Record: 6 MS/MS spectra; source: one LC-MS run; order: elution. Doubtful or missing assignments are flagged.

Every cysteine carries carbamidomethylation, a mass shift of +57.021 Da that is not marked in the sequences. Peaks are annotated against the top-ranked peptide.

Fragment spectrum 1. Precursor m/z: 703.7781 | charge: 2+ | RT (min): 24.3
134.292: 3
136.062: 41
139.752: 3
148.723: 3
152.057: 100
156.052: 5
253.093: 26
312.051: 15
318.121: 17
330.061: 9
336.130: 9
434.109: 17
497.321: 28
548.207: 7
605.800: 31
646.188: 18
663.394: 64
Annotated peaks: 253.09 (b2), 336.13 (b3-H3PO4), 434.11 (b3), 497.32 (y4), 548.21 (b5-H3PO4), 646.19 (b5), 663.39 (y6-H3PO4)
Hits:
  HDT(+79.97)PDPS(+79.97)PPRK	90%
Modified residues: phosphorylation on T3 and phosphorylation on S7; Protein match: BUD13 homolog (Bud13, Q8R149); Order not shown by the fragments: H1-D2, P4-D5, P6-S7, P8-K11

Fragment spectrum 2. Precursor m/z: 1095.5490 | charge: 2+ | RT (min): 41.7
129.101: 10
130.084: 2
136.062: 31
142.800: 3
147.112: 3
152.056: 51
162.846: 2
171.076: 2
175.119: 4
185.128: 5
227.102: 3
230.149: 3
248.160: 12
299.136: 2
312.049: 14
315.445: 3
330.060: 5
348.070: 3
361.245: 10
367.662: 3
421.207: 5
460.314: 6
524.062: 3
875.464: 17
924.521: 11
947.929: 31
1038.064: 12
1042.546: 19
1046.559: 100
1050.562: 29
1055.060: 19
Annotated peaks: 129.10 (y1-H2O), 147.11 (y1), 185.13 (b2), 227.10 (PE internal), 230.15 (y2-H2O), 248.16 (y2), 361.25 (y3), 460.31 (y4), 875.46 (y17-H3PO4++), 1042.55 (y9), 1046.56 (prec-H3PO4++), 1050.56 (b12-H3PO4)
Hits:
  IAGTPGTGGRLS(+79.97)PENNQVLTK	85%
Modified residues: phosphorylation on S12; Protein match: Transcription initiation factor TFIID subunit 12 (Taf12, Q8VE65); Order not shown by the fragments: I1-A2, G3-S12, P13-Q17

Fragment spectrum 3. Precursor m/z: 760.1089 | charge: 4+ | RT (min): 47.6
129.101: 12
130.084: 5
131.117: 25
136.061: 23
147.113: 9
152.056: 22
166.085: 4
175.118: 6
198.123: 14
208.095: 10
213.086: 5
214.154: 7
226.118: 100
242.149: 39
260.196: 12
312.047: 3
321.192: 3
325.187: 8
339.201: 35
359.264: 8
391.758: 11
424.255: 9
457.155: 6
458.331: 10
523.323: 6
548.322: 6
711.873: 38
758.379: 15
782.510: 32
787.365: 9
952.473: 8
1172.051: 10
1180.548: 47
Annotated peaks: 129.10 (y1-H2O), 130.08 (y1-NH3), 147.11 (y1), 198.12 (QP-CO internal), 213.09 (PD internal), 214.15 (a2), 226.12 (QP internal), 242.15 (b2), 260.20 (y2), 321.19 (b3-H2O), 325.19 (PQV internal), 339.20 (b3), 359.26 (y3), 391.76 (y7++), 424.26 (PQVV internal), 457.16 (PDED internal), 458.33 (y4), 523.32 (PQVVV internal), 782.51 (y7), 952.47 (y17-H3PO4++), 1180.55 (y21-H3PO4++)
Hits:
  IQPQLPDEDGNHS(+79.97)DKEDEQPQVVVLK	90%
Modified residues: phosphorylation on S13; Protein match: Uncharacterized protein KIAA1143 homolog (Q8K039); Order not shown by the fragments: I1-Q2, Q4-Q19, P20-V22

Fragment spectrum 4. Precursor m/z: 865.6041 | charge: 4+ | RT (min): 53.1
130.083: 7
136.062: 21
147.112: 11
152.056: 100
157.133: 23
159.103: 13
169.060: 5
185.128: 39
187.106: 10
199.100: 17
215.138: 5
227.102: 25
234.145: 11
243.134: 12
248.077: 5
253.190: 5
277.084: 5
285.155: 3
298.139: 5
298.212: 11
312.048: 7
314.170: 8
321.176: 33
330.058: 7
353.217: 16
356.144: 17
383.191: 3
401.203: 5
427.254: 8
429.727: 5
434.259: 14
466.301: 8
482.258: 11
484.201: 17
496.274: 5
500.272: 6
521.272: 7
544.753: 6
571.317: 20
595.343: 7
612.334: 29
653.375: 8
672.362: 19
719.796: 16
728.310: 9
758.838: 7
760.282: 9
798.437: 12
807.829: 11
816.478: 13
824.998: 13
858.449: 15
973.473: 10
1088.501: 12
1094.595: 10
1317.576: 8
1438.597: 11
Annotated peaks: 147.11 (y1), 157.13 (a2), 185.13 (b2), 234.15 (y2), 285.16 (VGQ internal), 298.21 (b3), 314.17 (ALE internal), 321.18 (y3), 356.14 (PEE internal), 401.20 (ALES internal), 427.25 (b4), 429.73 (y7++), 434.26 (y4), 484.20 (QPEE internal), 496.27 (b5-H2O), 544.75 (y9++), 571.32 (y5), 595.34 (b6-H2O), 672.36 (y6), 760.28 (PEEQM(+15.99)E internal), 798.44 (b8), 858.45 (y7), 973.47 (y8), 1088.50 (y9), 1317.58 (y12)
Hits:
  IALESVGQPEEQM(+15.99)ESGNCS(+79.97)GGDDDWTHLSSK	45%
  IALESVGQPEEQM(+15.99)ES(+79.97)GNCSGGDDDWTHLSSK	40%
Protein match: Sequestosome-1 (Sqstm1, Q64337)

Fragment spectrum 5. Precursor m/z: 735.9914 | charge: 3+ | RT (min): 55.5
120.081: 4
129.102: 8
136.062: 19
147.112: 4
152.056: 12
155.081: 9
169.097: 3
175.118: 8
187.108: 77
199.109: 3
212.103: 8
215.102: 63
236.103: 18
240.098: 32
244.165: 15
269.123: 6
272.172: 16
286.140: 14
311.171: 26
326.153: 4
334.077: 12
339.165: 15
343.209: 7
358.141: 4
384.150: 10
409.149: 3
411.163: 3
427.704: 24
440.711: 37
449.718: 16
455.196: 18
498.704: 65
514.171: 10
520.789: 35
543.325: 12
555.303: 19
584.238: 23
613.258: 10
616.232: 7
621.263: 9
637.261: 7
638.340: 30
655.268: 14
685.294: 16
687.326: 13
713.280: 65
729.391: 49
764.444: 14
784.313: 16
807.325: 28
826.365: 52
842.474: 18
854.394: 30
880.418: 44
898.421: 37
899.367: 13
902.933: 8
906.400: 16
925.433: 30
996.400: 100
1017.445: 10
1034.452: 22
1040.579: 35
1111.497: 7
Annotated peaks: 129.10 (y1-H2O), 147.11 (y1), 187.11 (a2), 215.10 (b2), 244.17 (y2), 269.12 (PGN internal), 286.14 (b3), 326.15 (PPM internal), 358.14 (PME internal), 384.15 (PGND internal), 411.16 (y3), 449.72 (y9-H3PO4++), 455.20 (PPME internal), 498.70 (y9++), 584.24 (PPMEE internal), 613.26 (y5), 616.23 (PMEEE internal), 713.28 (PPMEEE internal), 898.42 (y9-H3PO4), 996.40 (y9), 1111.50 (b10)
Hits:
  DVAPPMEEEIVPGNDTTS(+79.97)PK	85%
Modified residues: phosphorylation on S18; Protein match: Microtubule-associated protein 4 (Map4, P27546); Order not shown by the fragments: D1-V2, P4-I10, P12-D15

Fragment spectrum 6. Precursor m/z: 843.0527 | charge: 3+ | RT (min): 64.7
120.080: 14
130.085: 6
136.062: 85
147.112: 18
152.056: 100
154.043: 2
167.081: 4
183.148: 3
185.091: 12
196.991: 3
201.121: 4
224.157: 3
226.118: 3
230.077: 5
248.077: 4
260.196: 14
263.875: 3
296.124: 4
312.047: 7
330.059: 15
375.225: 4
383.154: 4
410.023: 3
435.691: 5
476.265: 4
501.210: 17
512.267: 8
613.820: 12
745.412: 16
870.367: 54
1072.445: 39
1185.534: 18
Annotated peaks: 120.08 (imm(F)), 130.09 (y1-NH3), 147.11 (y1), 167.08 (PS-H2O internal), 185.09 (PS internal), 201.12 (SL internal), 230.08 (DN internal), 260.20 (y2), 375.23 (y3), 435.69 (b7++), 476.27 (y4), 501.21 (b8++), 512.27 (b4), 745.41 (y7-H3PO4), 870.37 (b7), 1072.45 (b9), 1185.53 (b10)
Hits:
  HNLFEDNMALPSESVS(+79.97)SLTDLK	45%
  HNLFEDNMALPSESVSS(+79.97)LTDLK	35%
  HNLFEDNMALPSES(+79.97)VSSLTDLK	5%
Protein match: Protein Niban 1 (Niban1, Q3UW53)

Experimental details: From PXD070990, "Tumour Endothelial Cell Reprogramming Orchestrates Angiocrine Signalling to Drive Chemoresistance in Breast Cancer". Organism: Mus musculus. Experimental condition: strain: MMTV-PyMT tumour-derived cancer cells; material: cultured tumour epithelial cells; time: 2 days; extract: phosphopeptides (TiO2 enrichment). The digest was prepared with trypsin. What were the spectra measured on? Q Exactive.